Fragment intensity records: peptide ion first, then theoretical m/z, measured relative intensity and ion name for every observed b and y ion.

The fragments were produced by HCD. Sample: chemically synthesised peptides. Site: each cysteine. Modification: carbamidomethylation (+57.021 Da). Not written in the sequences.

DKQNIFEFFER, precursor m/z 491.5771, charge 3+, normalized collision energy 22
> 175.119   700 = y1
> 226.119   700 = y3 2+
> 243.619   200 = b4 2+
> 244.129   300 = b2
> 299.653   2100 = y4 2+
> 300.161   1899 = b5 2+
> 304.162   1400 = y2
> 364.174   300 = y5 2+
> 372.188   200 = b3
> 373.695   1000 = b6 2+
> 437.708   2000 = y6 2+
> 438.217   1899 = b7 2+
> 451.230   4399 = y3
> 486.231   4299 = b4
> 511.751   200 = b8 2+
> 598.298   8999 = y4
> 599.315   10000 = b5
> 615.301   100 = y9 2+
> 727.341   9199 = y5
> 746.383   1300 = b6
> 874.409   3899 = y6
> 875.426   3201 = b7
> 1022.494   200 = b8

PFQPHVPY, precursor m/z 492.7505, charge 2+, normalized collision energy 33
> 182.081   1600 = y1
> 245.128   1100 = b2
> 279.134   10000 = y2
> 304.153   1200 = b5 2+
> 353.687   300 = b6 2+
> 373.187   2200 = b3
> 378.202   300 = y3
> 470.240   300 = b4
> 515.261   100 = y4
> 607.299   2700 = b5
> 612.314   400 = y5
> 706.367   1000 = b6
> 887.441   100 = y7

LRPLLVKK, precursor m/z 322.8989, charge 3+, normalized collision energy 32
> 147.113   3333 = y1
> 187.642   333 = y3 2+
> 270.192   5444 = b2
> 275.208   5669 = y2
> 367.245   1666 = b3
> 374.276   3110 = y3
> 427.303   333 = y7 2+
> 480.329   10000 = b4
> 487.360   1777 = y4
> 593.413   1777 = b5
> 600.444   555 = y5

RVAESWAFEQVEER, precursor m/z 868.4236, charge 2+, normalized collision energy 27
> 175.119   7065 = y1
> 304.162   10000 = y2
> 456.257   3066 = b4
> 602.791   1067 = b10 2+
> 660.331   2800 = y5
> 800.405   1200 = b7
> 936.442   1333 = y7
> 947.473   933 = b8
> 1007.479   1333 = y8
> 1076.516   3733 = b9
> 1280.591   3201 = y10
> 1303.643   1466 = b11
> 1432.686   7466 = b12
> 1561.728   3467 = b13
> 1579.739   2400 = y13

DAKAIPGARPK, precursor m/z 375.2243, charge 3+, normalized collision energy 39
> 147.113   1000 = y1
> 187.071   600 = b2
> 244.166   1700 = y2
> 313.193   3000 = y6 2+
> 315.166   1400 = b3
> 386.203   7100 = b4
> 471.304   1700 = y4
> 499.287   1200 = b5
> 528.325   10000 = y5
> 625.378   5801 = y6
> 738.462   200 = y7

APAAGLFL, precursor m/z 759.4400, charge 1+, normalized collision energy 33
> 169.097   4199 = b2
> 240.134   10000 = b3
> 279.170   3999 = y2
> 311.171   3799 = b4
> 368.193   6401 = b5
> 392.254   200 = y3
> 481.277   9800 = b6
> 520.313   300 = y5
> 628.345   3101 = b7
> 688.403   1600 = y7

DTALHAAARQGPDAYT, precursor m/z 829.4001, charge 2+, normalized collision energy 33
> 120.066   230 = y1
> 217.082   1379 = b2
> 283.129   1149 = y2
> 288.119   4712 = b3
> 401.203   1265 = b4
> 454.241   230 = b9 2+
> 518.270   345 = b10 2+
> 538.262   5400 = b5
> 546.781   804 = b11 2+
> 566.246   460 = y5
> 595.307   920 = b12 2+
> 609.299   3562 = b6
> 623.267   345 = y6
> 629.302   5288 = y12 2+
> 652.821   7817 = b13 2+
> 680.336   1840 = b7
> 685.844   804 = y13 2+
> 688.339   5171 = b14 2+
> 721.363   460 = y14 2+
> 751.373   690 = b8
> 769.871   2413 = b15 2+
> 771.887   690 = y15 2+
> 907.427   1724 = y8
> 978.464   2644 = y9
> 1035.533   460 = b10
> 1049.501   6323 = y10
> 1092.554   575 = b11
> 1120.538   10000 = y11
> 1257.597   5288 = y12
> 1304.634   575 = b13
> 1370.681   345 = y13
> 1375.671   230 = b14

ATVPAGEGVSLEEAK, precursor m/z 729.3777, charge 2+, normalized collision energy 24
> 173.092   200 = b2
> 218.150   200 = y2
> 593.801   10000 = y12 2+
> 643.335   1100 = y13 2+
> 676.351   300 = y6
> 832.441   300 = y8
> 1018.505   400 = y10
> 1089.542   200 = y11
> 1186.595   1600 = y12